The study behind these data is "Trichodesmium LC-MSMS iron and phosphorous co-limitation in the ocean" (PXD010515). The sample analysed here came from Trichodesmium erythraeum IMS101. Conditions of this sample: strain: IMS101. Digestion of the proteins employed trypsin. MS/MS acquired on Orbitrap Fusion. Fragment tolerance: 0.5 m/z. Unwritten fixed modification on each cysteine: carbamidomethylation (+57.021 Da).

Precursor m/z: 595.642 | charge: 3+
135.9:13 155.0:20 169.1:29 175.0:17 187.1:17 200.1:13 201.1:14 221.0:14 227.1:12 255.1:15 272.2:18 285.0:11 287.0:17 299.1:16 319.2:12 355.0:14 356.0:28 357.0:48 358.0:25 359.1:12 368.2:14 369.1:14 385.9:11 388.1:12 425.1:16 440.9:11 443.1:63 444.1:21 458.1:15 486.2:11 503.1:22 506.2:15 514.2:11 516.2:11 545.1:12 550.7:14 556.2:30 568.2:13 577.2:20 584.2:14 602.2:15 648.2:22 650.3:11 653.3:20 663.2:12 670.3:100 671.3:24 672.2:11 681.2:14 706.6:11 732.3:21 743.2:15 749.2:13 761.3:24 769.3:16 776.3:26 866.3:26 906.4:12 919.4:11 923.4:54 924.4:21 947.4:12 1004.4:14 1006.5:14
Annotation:
y6	670.3
y4	443.1
y9	923.4
y5	556.2
y8	866.3
y6+i	671.3
y4+i	444.1
y9+i	924.4
y6-17	653.3
y2	272.2
y1	175.0
y7	769.3
y2-17	255.1
b5	602.2
y3-18	368.2
b5-18	584.2
b6	749.2
b2-18	227.1
y12^2	650.3
b8	919.4
Plausible peptides:
1. LMNQDFIGPVNLGNPR, 99%
Modified residues: none
Calculated mass: 1783.9039 Da
Source protein: UDP-glucuronate decarboxylase (Tery_2478, Q111Y7)
Taxon: Trichodesmium erythraeum
Neutral mass: 1783.904 Da
Residues the ladder does not order: L1-Q4, G13-N14